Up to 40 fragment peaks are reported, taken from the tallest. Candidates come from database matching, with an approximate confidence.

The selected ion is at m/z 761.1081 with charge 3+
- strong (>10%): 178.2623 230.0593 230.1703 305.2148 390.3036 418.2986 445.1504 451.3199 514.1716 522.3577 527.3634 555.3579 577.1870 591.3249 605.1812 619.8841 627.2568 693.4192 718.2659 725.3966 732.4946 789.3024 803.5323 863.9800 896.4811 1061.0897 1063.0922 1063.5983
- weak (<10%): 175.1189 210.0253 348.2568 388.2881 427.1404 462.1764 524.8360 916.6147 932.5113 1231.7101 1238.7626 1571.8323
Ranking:
1) (+304.21)-LHPEDFPEK(+304.21)EK(+304.21) (confidence 99%)
Mods: a TMTpro tag on the N-terminus, a TMTpro tag on K9 and a TMTpro tag on K11 | Chemical formula: C86[13C]21H168N18[15N]6O29 | Calculated mass: 2280.2936 Da | Intensity explained: 34% | Bond coverage: 5 of 10 | From protein: NADH dehydrogenase [ubiquinone] 1 subunit C2 (Ndufc2, Q9CQ54) | Taxon: Mus musculus | Neutral mass: 2280.302 Da
Fragment matches: 555.3579 is b2 | 418.2986 is b1 | 451.3199 is y1 | 863.9800 is y9 2+ | 693.4192 is y6 2+ | 896.4811 is b5 | 305.2148 is cleaved tag | 619.8841 is y5 2+ | 527.3634 is a2 | 390.3036 is a1 | 1238.7626 is y5 | 932.5113 is y10 2+

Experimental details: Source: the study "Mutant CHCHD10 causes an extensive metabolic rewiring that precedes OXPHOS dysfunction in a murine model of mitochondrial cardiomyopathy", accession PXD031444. This one is from Mus musculus. The study asks how mutant CHCHD10 drives metabolic rewiring and the mitochondrial integrated stress response in the heart before bioenergetic failure. Heart tissue from CHCHD10 knock-in mutant mice and wild-type controls was profiled by proteomics. Conditions of this sample: material: heart. Protease used: trypsin. Acquisition: HCD on Orbitrap Fusion Lumos.